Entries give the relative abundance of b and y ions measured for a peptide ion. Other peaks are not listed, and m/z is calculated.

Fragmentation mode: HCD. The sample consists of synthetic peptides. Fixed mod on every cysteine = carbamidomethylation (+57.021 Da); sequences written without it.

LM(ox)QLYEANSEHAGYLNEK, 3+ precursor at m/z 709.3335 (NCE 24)
[147.113] 55 (y1) / [261.127] 344 (b2) / [389.185] 223 (b3) / [390.198] 45 (y3) / [466.235] 45 (y8 2+)
[502.269] 127 (b4) / [503.282] 47 (y4) / [574.273] 34 (y10 2+) / [631.294] 46 (y11 2+) / [665.333] 34 (b5)
[666.813] 197 (y12 2+) / [702.317] 29 (b12 2+) / [723.367] 57 (y6) / [731.334] 235 (y13 2+) / [794.404] 65 (y7)
[812.866] 756 (y14 2+) / [869.408] 402 (y15 2+) / [925.923] 63 (b16 2+) / [931.463] 46 (y8) / [933.437] 1000 (y16 2+)
[1006.955] 35 (y17 2+) / [1261.581] 23 (y11) / [1332.589] 33 (b11) / [1332.618] 33 (y12)

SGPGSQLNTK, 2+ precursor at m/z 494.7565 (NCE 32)
[145.061] 53 (b2) / [147.113] 63 (y1) / [242.114] 35 (b3) / [248.160] 59 (y2) / [299.135] 28 (b4)
[362.203] 65 (y3) / [422.730] 1000 (y8 2+) / [451.241] 109 (y9 2+) / [475.287] 61 (y4) / [603.346] 52 (y5)
[690.378] 126 (y6) / [747.400] 327 (y7) / [844.452] 86 (y8) / [901.474] 5 (y9)

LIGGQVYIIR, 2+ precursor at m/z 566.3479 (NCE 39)
[175.119] 312 (y1) / [227.175] 162 (b2) / [284.197] 40 (b3) / [288.203] 64 (y2) / [401.287] 61 (y3)
[564.350] 152 (y4) / [568.345] 28 (b6) / [663.419] 125 (y5) / [791.477] 50 (y6) / [848.499] 86 (y7)
[905.520] 1000 (y8) / [1018.604] 90 (y9)

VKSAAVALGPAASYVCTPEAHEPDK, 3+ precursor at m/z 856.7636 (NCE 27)
[147.113] 210 (y1) / [228.171] 360 (b2) / [359.193] 573 (y3) / [457.277] 265 (b5) / [461.717] 214 (y8 2+)
[488.235] 148 (y4) / [512.241] 151 (y9 2+) / [556.345] 330 (b6) / [625.294] 138 (y5) / [627.382] 304 (b7)
[641.790] 223 (y11 2+) / [696.331] 224 (y6) / [740.466] 326 (b8) / [766.838] 157 (y13 2+) / [797.488] 271 (b9)
[886.401] 461 (y16 2+) / [914.912] 558 (y17 2+) / [922.427] 1000 (y8) / [971.454] 410 (y18 2+) / [1006.973] 276 (y19 2+)
[1023.474] 357 (y9) / [1056.507] 212 (y20 2+) / [1105.549] 142 (b22 2+) / [1127.544] 281 (y22 2+) / [1171.060] 269 (y23 2+)
[1183.505] 674 (y10) / [1282.573] 308 (y11)

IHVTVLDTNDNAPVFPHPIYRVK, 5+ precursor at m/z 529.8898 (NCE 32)
[147.113] 233 (y1) / [251.150] 307 (b2) / [350.219] 258 (b3) / [388.245] 129 (y6 2+) / [451.266] 330 (b4)
[451.599] 218 (y11 3+) / [456.774] 353 (y7 2+) / [505.301] 344 (y8 2+) / [550.335] 480 (b5) / [578.835] 253 (y9 2+)
[628.369] 183 (y10 2+) / [676.896] 1000 (y11 2+) / [712.414] 104 (y12 2+) / [775.482] 661 (y6) / [778.446] 111 (b7)
[826.949] 103 (y14 2+) / [883.970] 108 (y15 2+) / [912.541] 108 (y7) / [1009.594] 392 (y8)

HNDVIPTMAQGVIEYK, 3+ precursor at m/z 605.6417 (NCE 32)
[147.113] 334 (y1) / [252.109] 96 (b2) / [310.176] 264 (y2) / [338.674] 34 (b6 2+) / [367.136] 146 (b3)
[389.198] 47 (b7 2+) / [439.219] 145 (y3) / [466.204] 484 (b4) / [490.237] 25 (b9 2+) / [552.303] 194 (y4)
[579.289] 1000 (b5) / [582.777] 20 (b11 2+) / [618.818] 59 (y11 2+) / [651.371] 69 (y5) / [708.393] 414 (y6)
[777.389] 265 (b7) / [836.451] 170 (y7) / [907.488] 297 (y8) / [1038.529] 111 (y9) / [1139.577] 37 (y10)
[1236.629] 30 (y11)

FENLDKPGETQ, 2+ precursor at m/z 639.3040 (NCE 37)
[147.076] 295 (y1) / [248.124] 233 (y2) / [277.118] 535 (b2) / [377.167] 12 (y3) / [391.161] 291 (b3)
[434.188] 20 (y4) / [504.245] 24 (b4) / [531.241] 1000 (y5) / [619.272] 21 (b5) / [659.336] 202 (y6)
[747.367] 4 (b6) / [774.363] 194 (y7) / [887.447] 77 (y8) / [1001.490] 105 (y9) / [1030.484] 6 (b9)
[1130.532] 19 (y10) / [1131.532] 5 (b10)

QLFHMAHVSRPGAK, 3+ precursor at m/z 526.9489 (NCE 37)
[147.113] 247 (y1) / [218.150] 23 (y2) / [242.150] 79 (b2) / [275.171] 21 (y3) / [357.716] 23 (y7 2+)
[372.224] 251 (y4) / [426.246] 356 (y8 2+) / [461.764] 147 (y9 2+) / [526.277] 33 (b4) / [527.285] 450 (y10 2+)
[528.325] 77 (y5) / [595.814] 365 (y11 2+) / [615.357] 976 (y6) / [669.348] 300 (y12 2+) / [714.426] 1000 (y7)
[851.485] 414 (y8) / [922.522] 464 (y9) / [1053.562] 335 (y10)

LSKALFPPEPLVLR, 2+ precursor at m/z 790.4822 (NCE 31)
[175.119] 59 (y1) / [201.123] 18 (b2) / [288.203] 14 (y2) / [329.218] 29 (b3) / [400.255] 127 (b4)
[460.782] 18 (y8 2+) / [513.340] 86 (b5) / [597.408] 23 (y5) / [660.408] 203 (b6) / [690.424] 21 (y12 2+)
[823.504] 64 (y7) / [920.556] 1000 (y8) / [1067.625] 292 (y9) / [1180.709] 124 (y10) / [1251.746] 96 (y11)

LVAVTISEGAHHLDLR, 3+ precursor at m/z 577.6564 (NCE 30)
[175.119] 117 (y1) / [213.160] 400 (b2) / [284.197] 307 (b3) / [288.203] 421 (y2) / [383.265] 46 (b4)
[459.749] 46 (y8 2+) / [567.786] 255 (y10 2+) / [624.328] 159 (y11 2+) / [653.373] 87 (y5) / [674.852] 546 (y12 2+)
[724.386] 260 (y13 2+) / [759.905] 1000 (y14 2+) / [790.432] 99 (y6) / [809.439] 155 (y15 2+) / [918.490] 96 (y8)
[1134.565] 107 (y10)

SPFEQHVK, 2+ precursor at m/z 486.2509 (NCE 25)
[147.113] 179 (y1) / [185.092] 252 (b2) / [246.181] 103 (y2) / [332.160] 79 (b3) / [363.664] 22 (b6 2+)
[383.240] 63 (y3) / [394.208] 428 (y6 2+) / [413.198] 22 (b7 2+) / [442.735] 1000 (y7 2+) / [461.203] 66 (b4)
[511.299] 127 (y4) / [589.262] 28 (b5) / [640.341] 245 (y5) / [726.321] 89 (b6) / [787.410] 472 (y6)
[825.389] 131 (b7) / [884.462] 23 (y7)